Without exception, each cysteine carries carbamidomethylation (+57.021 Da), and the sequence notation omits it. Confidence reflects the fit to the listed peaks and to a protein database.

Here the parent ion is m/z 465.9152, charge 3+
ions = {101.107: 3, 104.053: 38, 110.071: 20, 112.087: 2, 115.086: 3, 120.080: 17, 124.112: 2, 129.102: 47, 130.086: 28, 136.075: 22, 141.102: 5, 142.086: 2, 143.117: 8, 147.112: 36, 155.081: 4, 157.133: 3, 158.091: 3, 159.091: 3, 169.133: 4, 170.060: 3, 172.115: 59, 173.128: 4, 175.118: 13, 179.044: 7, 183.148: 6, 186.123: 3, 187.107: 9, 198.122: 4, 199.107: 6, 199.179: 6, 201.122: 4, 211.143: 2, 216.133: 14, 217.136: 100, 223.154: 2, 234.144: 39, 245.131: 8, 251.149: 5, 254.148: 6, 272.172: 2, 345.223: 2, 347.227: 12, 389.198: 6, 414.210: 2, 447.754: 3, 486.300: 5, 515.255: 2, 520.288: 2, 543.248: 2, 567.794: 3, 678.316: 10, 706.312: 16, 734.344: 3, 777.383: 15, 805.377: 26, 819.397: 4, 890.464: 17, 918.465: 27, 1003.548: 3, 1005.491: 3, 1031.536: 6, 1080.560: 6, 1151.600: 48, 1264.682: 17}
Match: MIAADREYVLSK
Match probability: 99%
Molecular formula: C61H102N16O19S | Monoisotopic mass: 1394.7228 Da | Mass error: +0.7 ppm | Explained intensity: 55% | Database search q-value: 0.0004 | Protein match: homocitrate synthase (DASC09_000470, A0AAV5QDG0) | Protein positions: 275-286 | Measured neutral mass: 1394.724 Da | Stretches of unproven order: A4-D5, R6-V9
Matched peaks: immonium K at 101.107, immonium M at 104.053, immonium R-NH3 at 112.087, y1-H2O at 129.102, y1-NH3 at 130.086, immonium Y at 136.075, y1 at 147.112, int(LS-CO) at 173.128, int(LS) at 201.122, y2-H2O at 216.133, a2 at 217.136, y2 at 234.144, b2 at 245.131, y3 at 347.227, int(AADR) at 414.210, y7^2 at 447.754, y10-NH3^2 at 567.794, y9 at 1080.560, y10 at 1151.600, y11 at 1264.682

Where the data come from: The biological material was derived from Saccharomycopsis capsularis. The sample: strain: NRRL Y-17639; genotype: tRNA-Leu(CAG) deletion; material: cells; treatment: sporulation condition; medium: YM agar; time: 24 days at 25 °C. Peptides were generated by digestion with trypsin. MS used: Q Exactive. Fragment peaks have been charge-reduced to 1+ wherever their charge could be determined.